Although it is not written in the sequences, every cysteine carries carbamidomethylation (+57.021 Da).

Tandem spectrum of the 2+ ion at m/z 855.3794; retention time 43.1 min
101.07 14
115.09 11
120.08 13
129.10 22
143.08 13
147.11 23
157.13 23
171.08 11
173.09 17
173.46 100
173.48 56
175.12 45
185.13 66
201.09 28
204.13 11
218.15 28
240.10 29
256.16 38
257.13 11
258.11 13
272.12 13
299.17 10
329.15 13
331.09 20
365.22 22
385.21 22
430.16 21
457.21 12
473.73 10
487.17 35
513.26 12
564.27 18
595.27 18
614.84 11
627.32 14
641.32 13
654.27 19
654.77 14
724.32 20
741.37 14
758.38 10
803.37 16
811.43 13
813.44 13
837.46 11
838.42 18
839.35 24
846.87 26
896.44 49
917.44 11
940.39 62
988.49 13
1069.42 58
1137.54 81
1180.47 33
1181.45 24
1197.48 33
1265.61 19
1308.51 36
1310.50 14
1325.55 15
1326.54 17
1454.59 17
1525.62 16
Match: LAAEQQETDEDDFAK, high, 99%
Formula: C71H108N18O31; Precursor error: +0.9 ppm; Neutral mass: 1708.744 Da; Order not fixed by the main ion series: L1-A2
Fragment matches:
101.07 14 imm(Q)
115.09 11 internal AA-28
120.08 13 imm(F)
129.10 22 y1-18
143.08 13 internal AA
147.11 23 y1
157.13 23 a2
171.08 11 n/a
173.09 17 internal AE-28
173.46 100 n/a
173.48 56 n/a
175.12 45 n/a
185.13 66 b2
201.09 28 internal AE
204.13 11 n/a
218.15 28 y2
240.10 29 internal EQ-18
256.16 38 b3
257.13 11 n/a
258.11 13 internal EQ
272.12 13 internal AAE
299.17 10 n/a
329.15 13 internal AEQ
331.09 20 n/a
365.22 22 y3
385.21 22 b4
430.16 21 n/a
457.21 12 n/a
473.73 10 n/a
487.17 35 n/a
513.26 12 b5
564.27 18 n/a
595.27 18 y5
614.84 11 n/a
627.32 14 n/a
641.32 13 b6
654.27 19 y11-18(2+)
654.77 14 y11-17(2+)
724.32 20 y6
741.37 14 n/a
758.38 10 n/a
803.37 16 n/a
811.43 13 n/a
813.44 13 n/a
837.46 11 n/a
838.42 18 n/a
839.35 24 y7
846.87 26 p-17(2+)
896.44 49 n/a
917.44 11 n/a
940.39 62 y8
988.49 13 n/a
1069.42 58 y9
1137.54 81 n/a
1180.47 33 y10-17
1181.45 24 n/a
1197.48 33 y10
1265.61 19 n/a
1308.51 36 y11-17
1310.50 14 n/a
1325.55 15 y11
1326.54 17 n/a
1454.59 17 y12
1525.62 16 y13

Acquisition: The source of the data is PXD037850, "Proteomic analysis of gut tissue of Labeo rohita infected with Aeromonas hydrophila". The analysed material came from Labeo rohita. The digesting enzyme was trypsin. Acquired on Orbitrap Fusion with HCD.